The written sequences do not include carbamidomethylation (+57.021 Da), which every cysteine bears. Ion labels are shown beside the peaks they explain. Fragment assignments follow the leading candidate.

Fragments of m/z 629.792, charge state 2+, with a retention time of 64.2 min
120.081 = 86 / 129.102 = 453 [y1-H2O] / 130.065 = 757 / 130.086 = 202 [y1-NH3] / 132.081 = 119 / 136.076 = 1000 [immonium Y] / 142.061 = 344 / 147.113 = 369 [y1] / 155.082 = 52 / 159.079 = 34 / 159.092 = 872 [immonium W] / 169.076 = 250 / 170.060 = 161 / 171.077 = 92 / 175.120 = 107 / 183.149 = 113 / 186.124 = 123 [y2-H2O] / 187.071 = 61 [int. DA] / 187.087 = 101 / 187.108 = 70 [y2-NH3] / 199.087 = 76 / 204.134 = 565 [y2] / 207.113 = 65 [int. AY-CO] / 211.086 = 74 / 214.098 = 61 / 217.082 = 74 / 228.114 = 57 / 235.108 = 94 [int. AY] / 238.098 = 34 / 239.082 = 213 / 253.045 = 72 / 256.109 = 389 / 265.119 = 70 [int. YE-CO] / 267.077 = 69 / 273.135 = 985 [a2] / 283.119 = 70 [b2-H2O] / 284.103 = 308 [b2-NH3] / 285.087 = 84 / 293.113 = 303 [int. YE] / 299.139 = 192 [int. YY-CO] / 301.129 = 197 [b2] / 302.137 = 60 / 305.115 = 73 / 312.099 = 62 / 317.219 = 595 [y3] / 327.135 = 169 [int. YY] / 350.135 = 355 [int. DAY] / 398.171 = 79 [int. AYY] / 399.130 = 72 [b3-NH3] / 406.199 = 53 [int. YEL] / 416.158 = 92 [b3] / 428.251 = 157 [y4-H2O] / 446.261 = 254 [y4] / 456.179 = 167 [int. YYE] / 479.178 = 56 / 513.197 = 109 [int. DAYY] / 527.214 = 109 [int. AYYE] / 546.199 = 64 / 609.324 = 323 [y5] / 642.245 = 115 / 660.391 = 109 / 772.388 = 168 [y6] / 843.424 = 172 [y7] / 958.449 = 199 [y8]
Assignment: NWDAYYELGK (confidence 0.98)
Modified residues: none; Formula: C59H79N13O18; Theoretical neutral mass: 1257.5666 Da; Cleavages seen: 8 of 9; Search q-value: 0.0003; Protein's organism: Treponema denticola; Stretches of unproven order: N1-W2

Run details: Sample from Treponema denticola ATCC 35405. Experimental condition: strain: ATCC 35405. Digest: trypsin. The instrument in this experiment was Q Exactive; ions were fragmented by HCD.